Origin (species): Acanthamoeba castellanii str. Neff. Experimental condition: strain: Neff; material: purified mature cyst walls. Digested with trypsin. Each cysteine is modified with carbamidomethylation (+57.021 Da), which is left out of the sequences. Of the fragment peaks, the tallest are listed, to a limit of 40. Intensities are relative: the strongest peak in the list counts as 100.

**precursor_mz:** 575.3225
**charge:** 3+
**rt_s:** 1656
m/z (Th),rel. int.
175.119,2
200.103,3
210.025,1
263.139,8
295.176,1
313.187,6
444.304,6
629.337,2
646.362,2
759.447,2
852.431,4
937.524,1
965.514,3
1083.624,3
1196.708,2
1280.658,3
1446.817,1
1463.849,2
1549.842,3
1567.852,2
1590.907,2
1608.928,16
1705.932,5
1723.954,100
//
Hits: {"DQQRLPNLLSDIRR": "99%"}
Modifications: none
Mass error: -1.9 ppm
Organism: Acanthamoeba castellanii
Observed mass: 1722.946 Da
Matched peaks: y1 (175.119), y3 (444.304), y5-NH3 (629.337), y5 (646.362), y6 (759.447), b7 (852.431), a8 (937.524), b8 (965.514), y9 (1083.624), y10 (1196.708), b11 (1280.658), y12-NH3 (1463.849), b13 (1549.842), y13-H2O (1590.907), y13 (1608.928), prec (1723.954)